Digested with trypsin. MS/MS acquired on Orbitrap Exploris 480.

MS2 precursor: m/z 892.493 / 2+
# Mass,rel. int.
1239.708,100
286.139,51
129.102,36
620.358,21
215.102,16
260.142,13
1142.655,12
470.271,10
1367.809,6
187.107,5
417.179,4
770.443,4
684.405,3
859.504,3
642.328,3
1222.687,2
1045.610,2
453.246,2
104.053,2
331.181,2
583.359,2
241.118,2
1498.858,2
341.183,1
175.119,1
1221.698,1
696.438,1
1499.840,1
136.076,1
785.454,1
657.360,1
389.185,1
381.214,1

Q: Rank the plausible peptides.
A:
- DVAMKPPSVYLLPPTR 0.99

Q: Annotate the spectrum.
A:
  1239.708 y11
  286.139 b3
  620.358 y11(2+)
  215.102 b2
  260.142 int MK
  1142.655 y10
  470.271 y4
  1367.809 y12
  187.107 a2
  417.179 b4
  684.405 y12(2+)
  859.504 y7
  642.328 b6
  1222.687 y11-17
  1045.610 y9
  453.246 y4-17
  104.053 imm. M
  331.181 int AMK
  583.359 y5
  175.119 y1
  1221.698 y11-18
  696.438 y6
  136.076 imm. Y
  657.360 int PPSVYL
  389.185 a4
  381.214 int PPSV

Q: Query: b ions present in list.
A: b2, b3, b4 and b6.